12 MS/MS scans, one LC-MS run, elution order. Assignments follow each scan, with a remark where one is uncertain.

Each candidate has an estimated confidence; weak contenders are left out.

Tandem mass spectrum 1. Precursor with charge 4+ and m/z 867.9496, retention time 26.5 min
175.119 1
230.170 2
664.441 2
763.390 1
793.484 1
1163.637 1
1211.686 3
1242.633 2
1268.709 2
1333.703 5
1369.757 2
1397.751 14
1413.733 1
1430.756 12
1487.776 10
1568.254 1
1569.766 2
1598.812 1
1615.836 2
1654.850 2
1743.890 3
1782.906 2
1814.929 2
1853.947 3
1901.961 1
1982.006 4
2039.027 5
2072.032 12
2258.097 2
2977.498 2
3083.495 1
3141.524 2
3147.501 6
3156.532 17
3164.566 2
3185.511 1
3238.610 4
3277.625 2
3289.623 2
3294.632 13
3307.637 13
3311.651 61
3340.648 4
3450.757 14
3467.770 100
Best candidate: unassigned

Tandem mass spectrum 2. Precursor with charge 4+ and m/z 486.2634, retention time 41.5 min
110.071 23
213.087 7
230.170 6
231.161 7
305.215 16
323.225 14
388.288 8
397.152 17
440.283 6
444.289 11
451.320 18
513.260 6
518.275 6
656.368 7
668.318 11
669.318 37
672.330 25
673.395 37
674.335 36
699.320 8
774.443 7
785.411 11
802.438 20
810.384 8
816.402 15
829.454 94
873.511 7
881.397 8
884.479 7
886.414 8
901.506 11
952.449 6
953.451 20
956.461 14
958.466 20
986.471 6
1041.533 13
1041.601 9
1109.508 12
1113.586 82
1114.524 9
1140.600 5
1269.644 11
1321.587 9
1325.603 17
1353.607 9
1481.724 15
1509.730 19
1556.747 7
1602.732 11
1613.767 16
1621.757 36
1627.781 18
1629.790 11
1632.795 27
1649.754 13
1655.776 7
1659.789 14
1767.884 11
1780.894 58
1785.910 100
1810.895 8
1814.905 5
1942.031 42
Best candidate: unidentified

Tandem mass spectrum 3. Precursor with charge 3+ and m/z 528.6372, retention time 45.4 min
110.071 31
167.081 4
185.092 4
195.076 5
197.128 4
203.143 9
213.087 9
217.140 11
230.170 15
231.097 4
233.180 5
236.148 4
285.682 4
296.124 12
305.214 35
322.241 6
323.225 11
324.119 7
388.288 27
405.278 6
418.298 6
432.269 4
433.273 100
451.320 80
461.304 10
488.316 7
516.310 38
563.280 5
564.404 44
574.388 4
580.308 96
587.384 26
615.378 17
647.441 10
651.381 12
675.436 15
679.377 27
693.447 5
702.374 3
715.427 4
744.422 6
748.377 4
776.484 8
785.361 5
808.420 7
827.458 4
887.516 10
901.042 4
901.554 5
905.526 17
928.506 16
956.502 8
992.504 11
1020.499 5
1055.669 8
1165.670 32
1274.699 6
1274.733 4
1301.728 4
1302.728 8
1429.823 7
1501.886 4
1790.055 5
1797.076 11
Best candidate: (+304.21)-QM(+15.99)VET(-18.01)ELK(+304.21)
ID confidence: 85%
Close rivals: none close
Assigned peaks: 433.273 -> b1 | 580.308 -> b2 | 451.320 -> y1 | 564.404 -> y2 | 516.310 -> b2-64 | 305.214 -> tag ion | 679.377 -> b3 | 905.526 -> y5 | 615.378 -> b3-64 | 675.436 -> y3-18 | 651.381 -> a3 | 992.504 -> a6 | 887.516 -> y5-18 | 213.087 -> internal ET(-18.01) | 956.502 -> b6-64 | 776.484 -> y4 | 808.420 -> b4 | 744.422 -> b4-64 | 405.278 -> a1 | 693.447 -> y3 | 563.280 -> b2-17 | 195.076 -> internal ET(-18.01)-18 | 1020.499 -> b6 | 827.458 -> b5-64 | 185.092 -> internal ET(-18.01)-28

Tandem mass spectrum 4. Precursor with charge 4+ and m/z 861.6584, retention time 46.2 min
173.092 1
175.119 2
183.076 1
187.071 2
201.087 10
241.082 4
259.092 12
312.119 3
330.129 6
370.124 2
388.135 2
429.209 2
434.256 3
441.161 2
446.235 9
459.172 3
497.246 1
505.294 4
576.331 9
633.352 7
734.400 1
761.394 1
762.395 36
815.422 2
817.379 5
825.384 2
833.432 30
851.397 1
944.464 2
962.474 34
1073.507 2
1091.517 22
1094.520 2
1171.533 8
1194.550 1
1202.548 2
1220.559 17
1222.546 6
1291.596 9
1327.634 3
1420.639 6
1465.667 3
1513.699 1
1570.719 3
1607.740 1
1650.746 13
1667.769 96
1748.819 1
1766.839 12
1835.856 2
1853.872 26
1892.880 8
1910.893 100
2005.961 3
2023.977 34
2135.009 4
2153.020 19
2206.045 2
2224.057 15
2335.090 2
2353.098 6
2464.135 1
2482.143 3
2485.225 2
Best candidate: (+304.21)-EAAGEAEEEAELGSVPGGERPAGEGQGEPSSR
ID confidence: 99%
Close rivals: none close
Assigned peaks: 1910.893 -> y20 | 1667.769 -> y17 | 762.395 -> b5 | 962.474 -> b7 | 2023.977 -> y21 | 833.432 -> b6 | 1853.872 -> y19 | 1091.517 -> b8 | 2153.020 -> y22 | 1220.559 -> b9 | 2224.057 -> y23 | 1650.746 -> y17-17 | 1766.839 -> y18 | 259.092 -> internal EE | 201.087 -> internal EA | 576.331 -> b3 | 1291.596 -> b10 | 446.235 -> y4 | 1892.880 -> y20-18 | 1171.533 -> y12 | 633.352 -> b4 | 2353.098 -> y24 | 330.129 -> internal EAE | 1420.639 -> b11 | 817.379 -> y8 | 2135.009 -> y22-18 | 505.294 -> b2 | 241.082 -> internal EE-18 | 1327.634 -> y13 | 2482.143 -> y25 | 312.119 -> internal EAE-18 | 1570.719 -> y16 | 2005.961 -> y21-18 | 459.172 -> internal EAEE | 434.256 -> b1 | 175.119 -> y1 | 429.209 -> y4-17 | 388.135 -> internal EEE | 1202.548 -> b9-18 | 187.071 -> internal GE | 2206.045 -> y23-18 | 370.124 -> internal EEE-18 | 1073.507 -> b8-18 | 944.464 -> b7-18 | 815.422 -> b6-18 | 2335.090 -> y24-18 | 1835.856 -> y19-18 | 825.384 -> y17-18^2 | 173.092 -> internal EA-28 | 183.076 -> internal EA-18 | 1513.699 -> y15 | 734.400 -> a5 | 497.246 -> internal PGGER | 1748.819 -> y18-18 | 2464.135 -> y25-18

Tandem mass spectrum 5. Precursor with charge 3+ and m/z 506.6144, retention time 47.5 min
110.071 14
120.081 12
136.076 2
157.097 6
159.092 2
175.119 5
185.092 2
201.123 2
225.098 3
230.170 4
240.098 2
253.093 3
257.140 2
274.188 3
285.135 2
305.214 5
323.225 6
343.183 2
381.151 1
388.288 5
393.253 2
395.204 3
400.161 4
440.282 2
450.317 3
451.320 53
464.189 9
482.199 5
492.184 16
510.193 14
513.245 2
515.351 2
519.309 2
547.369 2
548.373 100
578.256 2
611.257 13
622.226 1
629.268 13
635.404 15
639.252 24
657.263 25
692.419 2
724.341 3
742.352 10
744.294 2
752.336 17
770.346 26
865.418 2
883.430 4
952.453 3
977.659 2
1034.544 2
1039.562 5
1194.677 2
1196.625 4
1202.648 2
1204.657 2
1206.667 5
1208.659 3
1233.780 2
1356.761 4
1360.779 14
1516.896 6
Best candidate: EQDHFLISPK(+304.21)
ID confidence: 99%
Close rivals: none close
Assigned peaks: 548.373 -> y2 | 451.320 -> y1 | 770.346 -> b6 | 657.263 -> b5 | 639.252 -> b5-18 | 752.336 -> b6-18 | 492.184 -> b4-18 | 635.404 -> y3 | 510.193 -> b4 | 110.071 -> imm(H) | 629.268 -> a5 | 120.081 -> imm(F) | 742.352 -> a6 | 157.097 -> internal SP-28 | 305.214 -> tag ion | 482.199 -> a4 | 883.430 -> b7 | 400.161 -> internal DHF | 225.098 -> internal DH-28 | 253.093 -> internal DH | 952.453 -> b8-18 | 285.135 -> internal HF | 201.123 -> internal IS | 513.245 -> internal DHFL | 865.418 -> b7-18 | 185.092 -> internal SP | 240.098 -> b2-18 | 257.140 -> internal HF-28 | 381.151 -> internal QDH

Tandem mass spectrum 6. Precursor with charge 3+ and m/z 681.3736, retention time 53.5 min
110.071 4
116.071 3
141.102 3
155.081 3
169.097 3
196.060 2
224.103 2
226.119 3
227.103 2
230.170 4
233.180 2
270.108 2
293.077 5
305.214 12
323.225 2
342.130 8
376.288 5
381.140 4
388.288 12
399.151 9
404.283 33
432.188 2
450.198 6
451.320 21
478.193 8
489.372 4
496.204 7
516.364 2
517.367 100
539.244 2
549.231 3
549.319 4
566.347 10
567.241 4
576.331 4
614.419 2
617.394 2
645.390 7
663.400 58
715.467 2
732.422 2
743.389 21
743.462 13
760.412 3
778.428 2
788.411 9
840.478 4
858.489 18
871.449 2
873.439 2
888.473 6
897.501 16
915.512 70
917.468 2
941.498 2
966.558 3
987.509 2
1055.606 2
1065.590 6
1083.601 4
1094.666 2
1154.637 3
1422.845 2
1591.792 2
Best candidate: (+304.21)-VIPEDGPAAQN(-17.03)PDK(+304.21)
ID confidence: 75%
Close rivals: none close
Assigned peaks: 517.367 -> b2 | 915.512 -> b6 | 663.400 -> y3 | 404.283 -> b1 | 451.320 -> y1 | 743.389 -> y4-17 | 858.489 -> b5 | 897.501 -> b6-18 | 743.462 -> b4 | 305.214 -> tag ion | 566.347 -> y2 | 399.151 -> internal PEDG | 342.130 -> internal PED | 496.204 -> internal PEDGP | 645.390 -> y3-18 | 888.473 -> y5 | 1065.590 -> b8-18 | 376.288 -> a1 | 549.319 -> y2-17 | 1083.601 -> b8 | 489.372 -> a2 | 567.241 -> internal PEDGPA | 840.478 -> b5-18 | 169.097 -> internal PA | 141.102 -> internal PA-28 | 760.412 -> y4 | 1154.637 -> b9 | 155.081 -> internal GP | 226.119 -> internal GPA | 227.103 -> internal PE | 941.498 -> y6-18 | 614.419 -> b3 | 871.449 -> y5-17 | 715.467 -> a4 | 1591.792 -> b13 | 270.108 -> internal DGP | 1055.606 -> a8

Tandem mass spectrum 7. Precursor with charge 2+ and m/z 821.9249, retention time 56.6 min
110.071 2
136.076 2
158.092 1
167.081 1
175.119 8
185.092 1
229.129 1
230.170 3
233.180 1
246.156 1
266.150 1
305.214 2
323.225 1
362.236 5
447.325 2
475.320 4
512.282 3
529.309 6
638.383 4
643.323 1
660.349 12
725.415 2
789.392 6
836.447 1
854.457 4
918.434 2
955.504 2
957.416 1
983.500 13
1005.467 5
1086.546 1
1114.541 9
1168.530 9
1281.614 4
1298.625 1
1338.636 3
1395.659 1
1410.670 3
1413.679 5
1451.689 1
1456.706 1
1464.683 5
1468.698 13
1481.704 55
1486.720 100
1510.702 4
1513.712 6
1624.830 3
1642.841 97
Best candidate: (+304.21)-GIYSEEMPSVAR
ID confidence: 99%
Close rivals: none close
Assigned peaks: 1642.841 -> precursor | 983.500 -> b6 | 660.349 -> y6 | 1168.530 -> y10 | 1114.541 -> b7 | 175.119 -> y1 | 789.392 -> y7 | 529.309 -> y5 | 1005.467 -> y9 | 362.236 -> b1 | 854.457 -> b5 | 475.320 -> b2 | 1281.614 -> y11 | 638.383 -> b3 | 512.282 -> y5-17 | 447.325 -> a2 | 725.415 -> b4 | 918.434 -> y8 | 305.214 -> tag ion | 136.076 -> imm(Y) | 955.504 -> a6 | 229.129 -> y2-17 | 1086.546 -> a7 | 246.156 -> y2 | 836.447 -> b5-18 | 1298.625 -> b9 | 643.323 -> y6-17 | 158.092 -> y1-17

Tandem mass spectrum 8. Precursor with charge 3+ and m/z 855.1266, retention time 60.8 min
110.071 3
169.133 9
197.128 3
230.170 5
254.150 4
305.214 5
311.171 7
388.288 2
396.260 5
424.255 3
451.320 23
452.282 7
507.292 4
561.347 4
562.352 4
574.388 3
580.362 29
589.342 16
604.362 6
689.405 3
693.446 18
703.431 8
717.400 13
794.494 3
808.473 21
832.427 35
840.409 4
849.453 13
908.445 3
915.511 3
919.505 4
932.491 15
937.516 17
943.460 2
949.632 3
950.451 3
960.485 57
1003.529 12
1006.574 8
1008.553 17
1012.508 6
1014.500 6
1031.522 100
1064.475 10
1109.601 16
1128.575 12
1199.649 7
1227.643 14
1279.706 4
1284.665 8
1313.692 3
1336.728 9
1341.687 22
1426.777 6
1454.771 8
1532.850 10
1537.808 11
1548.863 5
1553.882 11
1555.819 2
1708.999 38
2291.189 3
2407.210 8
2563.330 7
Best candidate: (+304.21)-FHQDQAPVGGLTAEDIEK(+304.21)
ID confidence: 99%
Close rivals: none close
Assigned peaks: 1031.522 -> b6 | 960.485 -> b5 | 832.427 -> b4 | 580.362 -> y2 | 451.320 -> y1 | 1341.687 -> b10 | 808.473 -> y4 | 693.446 -> y3 | 1008.553 -> y6 | 937.516 -> y5 | 1109.601 -> y7 | 589.342 -> b2 | 932.491 -> a5 | 1227.643 -> b8 | 717.400 -> b3 | 849.453 -> precursor-17^3 | 1128.575 -> b7 | 1003.529 -> a6 | 1537.808 -> b12-18 | 1532.850 -> y12 | 1336.728 -> y10 | 169.133 -> internal PV-28 | 1284.665 -> b9 | 1454.771 -> b11 | 452.282 -> b1 | 311.171 -> internal PVGG | 1199.649 -> a8 | 1426.777 -> a11 | 1014.500 -> b6-17 | 305.214 -> tag ion | 254.150 -> internal PVG | 562.352 -> y2-18 | 919.505 -> y5-18 | 561.347 -> a2 | 1279.706 -> y9 | 1313.692 -> a10 | 197.128 -> internal PV | 424.255 -> internal PVGGL | 110.071 -> imm(H) | 689.405 -> a3 | 1555.819 -> b12 | 943.460 -> b5-17

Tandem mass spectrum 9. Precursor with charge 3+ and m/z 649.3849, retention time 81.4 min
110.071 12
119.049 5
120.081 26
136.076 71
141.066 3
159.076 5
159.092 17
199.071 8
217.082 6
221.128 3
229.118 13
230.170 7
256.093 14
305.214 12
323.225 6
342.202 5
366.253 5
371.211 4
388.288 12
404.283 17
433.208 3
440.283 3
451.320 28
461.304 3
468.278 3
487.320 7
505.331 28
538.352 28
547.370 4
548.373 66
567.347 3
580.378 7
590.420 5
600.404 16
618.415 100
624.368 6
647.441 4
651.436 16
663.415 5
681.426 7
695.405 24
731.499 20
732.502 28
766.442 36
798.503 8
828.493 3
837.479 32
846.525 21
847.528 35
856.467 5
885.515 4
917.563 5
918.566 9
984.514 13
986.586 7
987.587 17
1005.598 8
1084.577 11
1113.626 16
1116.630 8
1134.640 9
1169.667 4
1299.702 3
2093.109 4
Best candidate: K(+304.21)FTFGLDWVPK(+304.21)
ID confidence: 95%
Close rivals: none close
Assigned peaks: 548.373 -> y2 | 451.320 -> y1 | 120.081 -> imm(F) | 159.092 -> imm(W) | 1113.626 -> b7 | 305.214 -> tag ion | 681.426 -> b3 | 580.378 -> b2 | 663.415 -> b3-18 | 885.515 -> b5 | 647.441 -> y3 | 433.208 -> internal FGLD | 828.493 -> b4 | 1299.702 -> b8

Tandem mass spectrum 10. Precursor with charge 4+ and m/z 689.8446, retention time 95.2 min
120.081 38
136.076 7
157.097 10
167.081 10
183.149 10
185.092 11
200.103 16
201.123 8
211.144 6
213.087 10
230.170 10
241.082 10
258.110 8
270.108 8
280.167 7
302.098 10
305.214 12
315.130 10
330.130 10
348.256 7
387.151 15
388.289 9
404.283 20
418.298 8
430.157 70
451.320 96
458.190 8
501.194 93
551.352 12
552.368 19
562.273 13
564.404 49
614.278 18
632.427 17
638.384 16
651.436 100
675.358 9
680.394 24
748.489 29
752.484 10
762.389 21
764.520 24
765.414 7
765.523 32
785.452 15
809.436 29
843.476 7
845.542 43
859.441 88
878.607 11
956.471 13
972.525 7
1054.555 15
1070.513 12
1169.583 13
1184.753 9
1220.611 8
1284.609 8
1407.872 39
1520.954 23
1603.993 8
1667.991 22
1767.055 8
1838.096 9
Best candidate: (+304.21)-VFEEM(+15.99)NVDLQEELPSLWNSR as its M+1 isotope
ID confidence: 99%
Close rivals: none close
Assigned peaks: 859.441 -> y7 | 120.081 -> imm(F) | 809.436 -> b4 | 680.394 -> b3 | 762.389 -> y6 | 404.283 -> b1 | 387.151 -> internal QEE | 562.273 -> y4 | 956.471 -> b5 | 1169.583 -> b7 | 305.214 -> tag ion | 1070.513 -> b6 | 551.352 -> b2 | 675.358 -> y5 | 1284.609 -> b8 | 1220.611 -> b8-64 | 972.525 -> y8

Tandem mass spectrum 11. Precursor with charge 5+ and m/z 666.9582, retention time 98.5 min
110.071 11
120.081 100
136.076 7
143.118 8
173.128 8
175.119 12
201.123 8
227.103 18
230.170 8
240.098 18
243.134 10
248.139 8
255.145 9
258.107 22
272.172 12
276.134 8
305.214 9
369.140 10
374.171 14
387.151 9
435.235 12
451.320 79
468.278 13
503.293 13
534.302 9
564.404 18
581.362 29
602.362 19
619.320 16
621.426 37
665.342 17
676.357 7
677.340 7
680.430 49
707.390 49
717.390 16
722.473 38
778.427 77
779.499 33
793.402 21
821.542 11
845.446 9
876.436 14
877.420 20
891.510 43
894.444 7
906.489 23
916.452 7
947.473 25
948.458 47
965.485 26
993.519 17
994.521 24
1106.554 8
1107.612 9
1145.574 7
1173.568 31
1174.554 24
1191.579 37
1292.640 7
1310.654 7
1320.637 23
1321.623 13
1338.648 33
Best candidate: QFAPIHAEAPEFIEMSVEQEILVTGIK(+304.21)
ID confidence: 90%
Close rivals: none close
Assigned peaks: 120.081 -> imm(F) | 451.320 -> y1 | 948.458 -> b9-17 | 722.473 -> y4 | 621.426 -> y3 | 1191.579 -> b11 | 1338.648 -> b12 | 1173.568 -> b11-18 | 965.485 -> b9 | 947.473 -> b9-18 | 1174.554 -> b11-17 | 1320.637 -> b12-18 | 258.107 -> internal EQ | 877.420 -> b8-17 | 564.404 -> y2 | 227.103 -> internal PE | 240.098 -> internal EQ-18 | 619.320 -> internal PIHAEA | 876.436 -> b8-18 | 374.171 -> internal PEF | 1321.623 -> b12-17 | 821.542 -> y5 | 110.071 -> imm(H) | 243.134 -> internal IE | 369.140 -> internal EQE-18 | 387.151 -> internal EQE | 305.214 -> tag ion | 248.139 -> a2 | 201.123 -> internal VT | 276.134 -> b2 | 173.128 -> internal VT-28 | 677.340 -> b6-17 | 894.444 -> b8 | 1310.654 -> a12 | 676.357 -> b6-18

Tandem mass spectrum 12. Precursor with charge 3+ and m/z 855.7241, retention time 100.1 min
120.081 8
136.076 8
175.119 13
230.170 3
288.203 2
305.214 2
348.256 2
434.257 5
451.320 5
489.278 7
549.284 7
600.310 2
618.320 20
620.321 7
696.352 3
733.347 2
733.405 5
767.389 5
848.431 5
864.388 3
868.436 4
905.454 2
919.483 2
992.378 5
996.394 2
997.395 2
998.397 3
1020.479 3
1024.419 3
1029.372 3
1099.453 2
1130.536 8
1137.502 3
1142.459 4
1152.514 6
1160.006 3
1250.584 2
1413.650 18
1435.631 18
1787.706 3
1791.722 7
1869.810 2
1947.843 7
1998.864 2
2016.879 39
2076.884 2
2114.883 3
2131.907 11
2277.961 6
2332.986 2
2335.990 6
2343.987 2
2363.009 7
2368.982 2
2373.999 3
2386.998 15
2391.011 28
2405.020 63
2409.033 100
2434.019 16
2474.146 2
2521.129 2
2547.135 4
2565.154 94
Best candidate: (+304.21)-EDFATFDYILC(+57.02)MDESNLR and a sodium ion in place of a proton (+21.982 Da), position not fixed by the fragments
ID confidence: 90%
Close rivals: none close
Assigned peaks: 2565.154 -> precursor | 2016.879 -> y16 | 618.320 -> y5 | 1413.650 -> y11 | 175.119 -> y1 | 2131.907 -> y17 | 120.081 -> imm(F) | 136.076 -> imm(Y) | 489.278 -> y4 | 549.284 -> b2 | 1947.843 -> b13 | 1152.514 -> b7 | 2277.961 -> b16 | 434.257 -> b1 | 767.389 -> b4 | 868.436 -> b5 | 696.352 -> b3 | 1024.419 -> y8 | 1137.502 -> y9 | 2373.999 -> b17-17 | 2114.883 -> y17-17 | 864.388 -> y7 | 1998.864 -> y16-18 | 2076.884 -> b14 | 600.310 -> y5-18 | 1869.810 -> y15 | 733.347 -> y6 | 1250.584 -> y10 | 288.203 -> y2 | 305.214 -> tag ion

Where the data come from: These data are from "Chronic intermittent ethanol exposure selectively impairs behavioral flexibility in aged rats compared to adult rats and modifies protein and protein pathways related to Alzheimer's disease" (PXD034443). Material from Rattus norvegicus was analysed. The digestion used trypsin. The instrument was Q Exactive HF.